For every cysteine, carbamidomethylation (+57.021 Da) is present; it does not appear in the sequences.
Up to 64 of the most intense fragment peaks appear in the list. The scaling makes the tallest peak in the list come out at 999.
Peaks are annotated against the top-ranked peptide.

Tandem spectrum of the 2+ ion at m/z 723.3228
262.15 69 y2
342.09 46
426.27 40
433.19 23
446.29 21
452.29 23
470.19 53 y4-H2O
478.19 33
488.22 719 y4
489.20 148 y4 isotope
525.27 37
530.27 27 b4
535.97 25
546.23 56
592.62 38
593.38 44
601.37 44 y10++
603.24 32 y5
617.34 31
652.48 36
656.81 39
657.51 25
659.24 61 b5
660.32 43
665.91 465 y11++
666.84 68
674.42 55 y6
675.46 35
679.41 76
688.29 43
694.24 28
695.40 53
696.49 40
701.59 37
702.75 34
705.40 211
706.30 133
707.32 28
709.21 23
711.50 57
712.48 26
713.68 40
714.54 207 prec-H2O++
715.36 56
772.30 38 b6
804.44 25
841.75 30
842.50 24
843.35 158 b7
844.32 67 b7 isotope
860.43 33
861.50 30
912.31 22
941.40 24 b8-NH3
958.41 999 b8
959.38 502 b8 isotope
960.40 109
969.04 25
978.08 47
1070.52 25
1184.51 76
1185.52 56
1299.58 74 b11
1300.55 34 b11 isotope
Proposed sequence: DEREEIADPEDK [0.99]
PTMs: none; Chemical formula: C58H92N16O27; Theoretical neutral mass: 1444.6318 Da; Share of listed intensity explained: 65%; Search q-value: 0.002; Organism: Chlamydomonas reinhardtii; Observed mass: 1444.631 Da; Termini: one end was not made by the enzyme; Order not fixed by the main ion series: R3-E4, P9-E10

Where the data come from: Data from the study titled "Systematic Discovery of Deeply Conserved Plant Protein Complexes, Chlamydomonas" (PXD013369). This sample is of Chlamydomonas reinhardtii origin. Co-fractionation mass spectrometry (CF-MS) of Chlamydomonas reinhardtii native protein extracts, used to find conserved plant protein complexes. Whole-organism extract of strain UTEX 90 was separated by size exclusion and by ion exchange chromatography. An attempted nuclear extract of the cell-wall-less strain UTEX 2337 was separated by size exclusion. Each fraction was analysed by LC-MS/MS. Sample conditions: run type: fraction series; material: whole cells; fraction: 50. The proteins were cleaved with trypsin. Ion dissociation was performed by CID. Fragments were measured at unit resolution, so match them within 0.5 m/z.